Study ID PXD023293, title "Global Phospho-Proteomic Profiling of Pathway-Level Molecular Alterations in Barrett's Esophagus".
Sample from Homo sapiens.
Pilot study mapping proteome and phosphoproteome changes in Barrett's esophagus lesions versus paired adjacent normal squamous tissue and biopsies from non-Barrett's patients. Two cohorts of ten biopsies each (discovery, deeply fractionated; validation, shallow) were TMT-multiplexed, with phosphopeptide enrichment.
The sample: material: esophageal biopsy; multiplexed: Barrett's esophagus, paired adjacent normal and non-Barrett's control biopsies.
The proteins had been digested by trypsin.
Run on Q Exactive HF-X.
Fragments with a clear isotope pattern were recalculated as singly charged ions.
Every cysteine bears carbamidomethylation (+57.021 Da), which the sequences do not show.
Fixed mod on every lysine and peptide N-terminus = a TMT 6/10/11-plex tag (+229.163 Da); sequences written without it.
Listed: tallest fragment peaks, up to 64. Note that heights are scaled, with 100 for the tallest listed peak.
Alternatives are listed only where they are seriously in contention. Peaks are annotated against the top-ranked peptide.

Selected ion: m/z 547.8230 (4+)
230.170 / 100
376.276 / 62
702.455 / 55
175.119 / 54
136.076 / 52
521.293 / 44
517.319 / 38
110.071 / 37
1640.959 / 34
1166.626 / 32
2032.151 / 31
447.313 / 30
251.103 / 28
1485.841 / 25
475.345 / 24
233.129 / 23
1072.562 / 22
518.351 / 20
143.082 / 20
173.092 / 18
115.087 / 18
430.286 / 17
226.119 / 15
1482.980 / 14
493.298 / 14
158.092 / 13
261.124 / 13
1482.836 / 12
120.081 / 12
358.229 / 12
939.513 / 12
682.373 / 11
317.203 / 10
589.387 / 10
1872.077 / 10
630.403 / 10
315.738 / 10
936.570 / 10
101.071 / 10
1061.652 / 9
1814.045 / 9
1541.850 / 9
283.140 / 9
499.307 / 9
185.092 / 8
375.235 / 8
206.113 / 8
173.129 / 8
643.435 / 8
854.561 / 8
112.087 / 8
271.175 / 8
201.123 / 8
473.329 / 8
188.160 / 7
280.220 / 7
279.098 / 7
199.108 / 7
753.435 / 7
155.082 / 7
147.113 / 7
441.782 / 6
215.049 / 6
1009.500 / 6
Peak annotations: 175.119 y1 +R, 375.235 y3 +SL, 1061.652 y7, 1872.077 y14, 317.203 b1 +S, 430.286 b2 +L, 517.319 b3 +S, 630.403 b4 +L, 1814.045 b12, 158.092 y1-NH3, 271.175 y2-NH3, 1541.850 y11-NH3, 499.307 b3-H2O, 112.087 R-NH3 immonium, 230.170 cleaved tag
Proposed sequence: SLSLPERDKISESLR
Estimated probability: 0.99
Formula: C89[13C]8H168N24[15N]2O30
Mass error: +0.0 ppm
Share of listed intensity explained: 27%
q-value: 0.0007
Protein's organism: Homo sapiens
Precursor neutral mass: 2187.263 Da
Residues whose order the peaks leave open: P5-D8, K9-E12, S13-L14